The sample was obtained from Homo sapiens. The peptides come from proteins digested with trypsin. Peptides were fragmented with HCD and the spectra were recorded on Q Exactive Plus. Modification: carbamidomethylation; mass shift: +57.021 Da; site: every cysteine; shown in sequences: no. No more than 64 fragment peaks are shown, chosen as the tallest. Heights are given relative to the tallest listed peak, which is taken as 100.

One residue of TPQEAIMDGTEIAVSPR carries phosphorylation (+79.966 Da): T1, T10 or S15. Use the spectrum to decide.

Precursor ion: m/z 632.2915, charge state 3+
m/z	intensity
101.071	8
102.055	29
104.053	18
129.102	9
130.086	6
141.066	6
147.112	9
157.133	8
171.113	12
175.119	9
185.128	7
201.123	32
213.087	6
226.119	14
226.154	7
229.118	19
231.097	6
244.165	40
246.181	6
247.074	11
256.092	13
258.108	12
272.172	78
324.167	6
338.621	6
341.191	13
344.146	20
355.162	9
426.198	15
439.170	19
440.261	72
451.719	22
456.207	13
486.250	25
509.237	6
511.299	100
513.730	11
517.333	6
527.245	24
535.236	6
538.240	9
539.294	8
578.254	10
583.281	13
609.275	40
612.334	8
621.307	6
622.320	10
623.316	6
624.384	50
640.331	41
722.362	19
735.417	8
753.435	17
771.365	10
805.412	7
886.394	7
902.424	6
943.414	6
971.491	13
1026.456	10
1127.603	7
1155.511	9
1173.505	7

The ion evidence from y3 at 439.170, y5 at 609.275 and y6 at 722.362 matches a modified S15 and not a modification on T10. What is seen for b5 at 527.245, y5 at 609.275 and b6 at 640.331 fits S15 and does not fit T1. The site is S15: TPQEAIMDGTEIAVS[Phospho]PR.

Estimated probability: 99%
Peak identities: Q immonium 101.071, E immonium 102.055, M immonium 104.053, AI-CO internal 157.133, a2 171.113, y1 175.119, AI internal 185.128, TE-H2O internal 213.087, PQ internal 226.119, TE internal 231.097, MD internal 247.074, QE internal 258.108, y2 272.172, y3-H3PO4 341.191, PQE internal 355.162, y7++ 426.198, y3 439.170, y4-H3PO4 440.261, b4 456.207, b5-H2O 509.237, y5-H3PO4 511.299, b5 527.245, y4 538.240, y5 609.275, a6 612.334, b6-H2O 622.320, y6-H3PO4 624.384, b6 640.331, y6 722.362, y7-H3PO4 753.435, b7 771.365, b8 886.394, b9 943.414, b10-H2O 1026.456, b11-H2O 1155.511, b11 1173.505